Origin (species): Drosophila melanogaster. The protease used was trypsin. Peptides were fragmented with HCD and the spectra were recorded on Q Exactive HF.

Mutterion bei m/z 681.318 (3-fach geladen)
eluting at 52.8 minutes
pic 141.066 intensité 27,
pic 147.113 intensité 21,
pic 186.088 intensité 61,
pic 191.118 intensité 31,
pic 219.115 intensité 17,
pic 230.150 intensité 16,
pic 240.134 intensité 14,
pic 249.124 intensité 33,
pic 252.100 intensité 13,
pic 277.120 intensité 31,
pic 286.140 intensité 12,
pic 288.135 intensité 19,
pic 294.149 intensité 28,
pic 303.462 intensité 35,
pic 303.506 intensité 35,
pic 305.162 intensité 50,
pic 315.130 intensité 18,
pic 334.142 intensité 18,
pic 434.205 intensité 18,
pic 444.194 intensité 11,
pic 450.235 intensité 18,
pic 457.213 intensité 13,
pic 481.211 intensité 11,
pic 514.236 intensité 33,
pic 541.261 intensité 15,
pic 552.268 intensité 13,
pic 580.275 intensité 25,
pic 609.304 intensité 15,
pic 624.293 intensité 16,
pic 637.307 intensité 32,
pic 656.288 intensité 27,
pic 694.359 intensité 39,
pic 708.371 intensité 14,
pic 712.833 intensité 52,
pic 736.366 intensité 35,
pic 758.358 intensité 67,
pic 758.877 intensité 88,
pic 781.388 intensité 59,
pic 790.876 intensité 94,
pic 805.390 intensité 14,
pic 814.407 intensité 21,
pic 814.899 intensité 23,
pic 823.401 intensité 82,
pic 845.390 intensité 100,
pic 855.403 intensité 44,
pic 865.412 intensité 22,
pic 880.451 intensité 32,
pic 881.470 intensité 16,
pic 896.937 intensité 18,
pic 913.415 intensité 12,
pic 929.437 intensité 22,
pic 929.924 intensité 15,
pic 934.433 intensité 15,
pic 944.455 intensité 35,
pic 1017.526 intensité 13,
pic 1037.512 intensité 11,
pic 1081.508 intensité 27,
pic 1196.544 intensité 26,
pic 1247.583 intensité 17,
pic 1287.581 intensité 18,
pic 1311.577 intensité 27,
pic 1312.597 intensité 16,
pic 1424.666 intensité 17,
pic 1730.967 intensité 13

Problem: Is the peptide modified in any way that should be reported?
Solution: Yes. Modification entry: oxidation on M18.

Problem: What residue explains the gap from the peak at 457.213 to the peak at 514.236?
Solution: Taking the difference yields 57.023, in agreement with glycine (G), residue mass 57.021.

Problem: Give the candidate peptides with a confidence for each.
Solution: GGAFEGVIDDHVSPFGYM[Oxidation]K (99%)

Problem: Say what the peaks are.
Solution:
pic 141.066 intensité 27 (n/a),
pic 147.113 intensité 21 (y(1)),
pic 186.088 intensité 61 (b(3)),
pic 191.118 intensité 31 (n/a),
pic 219.115 intensité 17 (n/a),
pic 230.150 intensité 16 (y(2)-CH4SO),
pic 240.134 intensité 14 (n/a),
pic 249.124 intensité 33 (n/a),
pic 252.100 intensité 13 (n/a),
pic 277.120 intensité 31 (y(2)-NH3),
pic 286.140 intensité 12 (internal EGV),
pic 288.135 intensité 19 (n/a),
pic 294.149 intensité 28 (y(2)),
pic 303.462 intensité 35 (n/a),
pic 303.506 intensité 35 (n/a),
pic 305.162 intensité 50 (n/a),
pic 315.130 intensité 18 (n/a),
pic 334.142 intensité 18 (internal FEG),
pic 434.205 intensité 18 (n/a),
pic 444.194 intensité 11 (b(5)-H2O),
pic 450.235 intensité 18 (y(4)-CH4SO),
pic 457.213 intensité 13 (y(3)),
pic 481.211 intensité 11 (n/a),
pic 514.236 intensité 33 (y(4)),
pic 541.261 intensité 15 (y(9)^2),
pic 552.268 intensité 13 (n/a),
pic 580.275 intensité 25 (n/a),
pic 609.304 intensité 15 (n/a),
pic 624.293 intensité 16 (y(11)-CH4SO^2),
pic 637.307 intensité 32 (n/a),
pic 656.288 intensité 27 (y(11)^2),
pic 694.359 intensité 39 (y(6)-CH4SO),
pic 708.371 intensité 14 (n/a),
pic 712.833 intensité 52 (y(12)^2),
pic 736.366 intensité 35 (n/a),
pic 758.358 intensité 67 (y(6)),
pic 758.877 intensité 88 (y(14)-CH4SO^2),
pic 781.388 intensité 59 (y(7)-CH4SO),
pic 790.876 intensité 94 (y(14)^2),
pic 805.390 intensité 14 (n/a),
pic 814.407 intensité 21 (n/a),
pic 814.899 intensité 23 (n/a),
pic 823.401 intensité 82 (y(15)-CH4SO^2),
pic 845.390 intensité 100 (y(7)),
pic 855.403 intensité 44 (y(15)^2),
pic 865.412 intensité 22 (n/a),
pic 880.451 intensité 32 (n/a),
pic 881.470 intensité 16 (n/a),
pic 896.937 intensité 18 (n/a),
pic 913.415 intensité 12 (n/a),
pic 929.437 intensité 22 (n/a),
pic 929.924 intensité 15 (n/a),
pic 934.433 intensité 15 (n/a),
pic 944.455 intensité 35 (y(8)),
pic 1017.526 intensité 13 (y(9)-CH4SO),
pic 1037.512 intensité 11 (n/a),
pic 1081.508 intensité 27 (y(9)),
pic 1196.544 intensité 26 (y(10)),
pic 1247.583 intensité 17 (y(11)-CH4SO),
pic 1287.581 intensité 18 (n/a),
pic 1311.577 intensité 27 (y(11)),
pic 1312.597 intensité 16 (n/a),
pic 1424.666 intensité 17 (y(12)),
pic 1730.967 intensité 13 (n/a)

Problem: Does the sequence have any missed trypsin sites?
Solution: No missed sites.

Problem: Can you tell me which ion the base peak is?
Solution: The ion at m/z 845.390 is y(7), corresponding to the last 7 residues (SPFGYMK), charge 1+.

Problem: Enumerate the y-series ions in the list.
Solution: y1, y2, y3, y4, y6, y7, y8, y9, y10, y11, y12, y14 and y15.

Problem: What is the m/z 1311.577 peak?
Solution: Identity of m/z 1311.577: y(11) - the last 11 residues (DDHVSPFGYMK), charge 1+.